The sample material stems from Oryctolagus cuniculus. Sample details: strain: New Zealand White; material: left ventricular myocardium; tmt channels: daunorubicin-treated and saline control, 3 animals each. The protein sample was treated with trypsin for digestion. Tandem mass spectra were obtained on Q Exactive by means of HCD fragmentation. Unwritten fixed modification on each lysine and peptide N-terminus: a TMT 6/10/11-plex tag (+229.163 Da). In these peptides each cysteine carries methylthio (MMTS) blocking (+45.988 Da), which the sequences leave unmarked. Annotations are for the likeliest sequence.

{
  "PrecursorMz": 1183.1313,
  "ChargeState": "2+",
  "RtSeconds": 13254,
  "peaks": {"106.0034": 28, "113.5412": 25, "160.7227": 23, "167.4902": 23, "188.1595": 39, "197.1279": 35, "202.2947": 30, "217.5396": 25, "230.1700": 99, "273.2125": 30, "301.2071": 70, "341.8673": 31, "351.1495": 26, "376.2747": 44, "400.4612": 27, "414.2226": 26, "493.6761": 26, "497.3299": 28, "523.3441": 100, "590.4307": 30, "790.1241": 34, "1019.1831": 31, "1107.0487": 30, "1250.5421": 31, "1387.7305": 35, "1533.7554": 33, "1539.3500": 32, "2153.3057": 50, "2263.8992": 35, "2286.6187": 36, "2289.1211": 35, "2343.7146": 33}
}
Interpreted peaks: 376.27 (y1 +K), 523.34 (y2 +F), 1387.73 (y10), 301.21 (b1 +A), 497.33 (b3 +PV), 273.21 (a1), 230.17 (intact tag)
First choice: APVYSGSSPVSGYFVDFK, probable, 90%
Chemical formula: C106[13C]8H167N21[15N]2O31 | Calculated monoisotopic mass: 2364.2407 Da | Error: +3.1 ppm | Intensity explained: 34% | Cleavages seen: 5 of 17 | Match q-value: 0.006 | Source protein: Myomesin 2 (MYOM2, G1T4T6) | Protein's organism: Oryctolagus cuniculus | Measured neutral mass: 2364.248 Da